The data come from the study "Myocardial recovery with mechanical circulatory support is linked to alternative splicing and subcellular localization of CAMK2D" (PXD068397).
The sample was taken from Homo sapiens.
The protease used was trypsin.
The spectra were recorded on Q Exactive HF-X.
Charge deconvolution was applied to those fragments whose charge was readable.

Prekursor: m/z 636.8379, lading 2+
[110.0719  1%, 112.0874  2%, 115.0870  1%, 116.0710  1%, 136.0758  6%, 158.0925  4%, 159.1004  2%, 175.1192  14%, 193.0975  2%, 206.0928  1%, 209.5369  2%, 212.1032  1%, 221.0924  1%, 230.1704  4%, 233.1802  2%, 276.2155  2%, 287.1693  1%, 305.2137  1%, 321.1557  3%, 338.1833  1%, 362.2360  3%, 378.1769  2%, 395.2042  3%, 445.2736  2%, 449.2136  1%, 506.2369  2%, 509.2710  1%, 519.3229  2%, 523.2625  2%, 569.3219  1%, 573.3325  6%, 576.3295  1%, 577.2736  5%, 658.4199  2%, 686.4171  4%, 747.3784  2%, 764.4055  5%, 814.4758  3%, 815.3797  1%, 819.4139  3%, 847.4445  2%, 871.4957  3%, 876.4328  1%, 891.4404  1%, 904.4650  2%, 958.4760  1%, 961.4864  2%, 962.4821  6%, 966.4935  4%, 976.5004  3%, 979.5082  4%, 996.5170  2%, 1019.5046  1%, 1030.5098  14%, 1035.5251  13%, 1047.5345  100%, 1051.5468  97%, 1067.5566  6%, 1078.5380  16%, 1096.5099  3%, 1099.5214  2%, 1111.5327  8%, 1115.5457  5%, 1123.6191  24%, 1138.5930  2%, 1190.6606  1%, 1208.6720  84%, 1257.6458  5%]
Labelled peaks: y1+ at 175.1192; y2+ at 338.1833; y3+ at 395.2042; y4+ at 523.2625; y6+ at 764.4055; b1+ at 362.2360; b2+ at 509.2710; y1-NH3+ at 158.0925; y2-NH3+ at 321.1557; y3-NH3+ at 378.1769; y4-NH3+ at 506.2369; y6-NH3+ at 747.3784; y7-CH4SO+ at 847.4445; b2-CH4SO+ at 445.2736; b3-CH4SO+ at 573.3325; b4-CH4SO+ at 686.4171; b5-CH4SO+ at 814.4758; b6-CH4SO+ at 871.4957; imm. R-NH3 at 112.0874; imm. Y at 136.0758; tag ion at 305.2137
Possible sequences:
* [TMTpro]-GM[Oxidation]QLQGYR, 0.90
Modified residues: a TMTpro tag on the N-terminus and oxidation on M2
Molecular formula: C48[13C]7H90N14[15N]2O16S
Theoretical neutral mass: 1271.6617 Da
Mass error: -0.4 ppm
Explained intensity: 14%
Source protein: Aspartate aminotransferase, mitochondrial (GOT2, P00505)
Organism: Homo sapiens
Measured neutral mass: 1271.661 Da
Cleavage: one end was not made by the enzyme